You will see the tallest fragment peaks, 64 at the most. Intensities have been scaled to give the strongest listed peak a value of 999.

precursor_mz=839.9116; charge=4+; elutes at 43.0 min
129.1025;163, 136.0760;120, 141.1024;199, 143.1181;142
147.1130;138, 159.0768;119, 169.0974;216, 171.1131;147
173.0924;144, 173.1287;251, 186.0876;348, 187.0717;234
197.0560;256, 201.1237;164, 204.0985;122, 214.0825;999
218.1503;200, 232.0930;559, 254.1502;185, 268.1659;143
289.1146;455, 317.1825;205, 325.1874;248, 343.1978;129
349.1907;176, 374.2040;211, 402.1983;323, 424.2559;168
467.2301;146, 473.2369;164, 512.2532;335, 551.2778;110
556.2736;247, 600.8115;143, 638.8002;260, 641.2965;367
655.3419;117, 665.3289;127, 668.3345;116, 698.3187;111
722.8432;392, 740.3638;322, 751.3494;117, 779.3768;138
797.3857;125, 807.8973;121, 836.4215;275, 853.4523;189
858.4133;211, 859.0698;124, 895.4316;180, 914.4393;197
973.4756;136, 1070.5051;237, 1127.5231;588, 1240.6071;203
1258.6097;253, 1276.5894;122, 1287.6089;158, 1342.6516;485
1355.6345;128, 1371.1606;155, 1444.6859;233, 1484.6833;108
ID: (cam)-SSGLATVPAPGLERDHGAVEDLGGC(cam)LVEYMAK (prob. 75%) or something else (prob. 25%)
Neutral mass: 3355.617 Da
Fragment ions: y1+ +K (147.11) | y2+ +A (218.15) | y3+ +M (349.19) | y4+ +Y (512.25) | y5+ +E (641.30) | y6+ +V (740.36) | y7+ +L (853.45) | y9+ +GC(cam) (1070.51) | y10+ +G (1127.52) | y11+ +L (1240.61) | y12+ +D (1355.63) | y13+ +E (1484.68) | y23++ (1258.61) | y25++ +PA (1342.65) | y25+++ (895.43) | b2+ +(cam)-SS (232.09) | b3+ +G (289.11) | b4+ +L (402.20) | b5+ +A (473.24) | y1-H2O+ (129.10) | y2-NH3+ (201.12) | y7-NH3+ (836.42) | b2-H2O+ (214.08) | b6-H2O+ (556.27) | b7-H2O+ (655.34) | a2+ (204.10) | a4+ (374.20) | internal PA-CO (141.10) | internal GL-CO (143.12) | internal PA (169.10) | internal GL (171.11) | internal AT (173.09) | internal VPA (268.17) | internal GLAT (343.20) | internal PGLERD (668.33) | imm. Y (136.08)

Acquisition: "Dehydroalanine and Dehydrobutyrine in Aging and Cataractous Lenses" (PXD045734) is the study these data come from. The sample was prepared from Homo sapiens. Experimental condition: material: lens fiber cells; extract: urea-insoluble fraction. The proteins had been digested by trypsin. Which instrument and fragmentation? Q Exactive and HCD.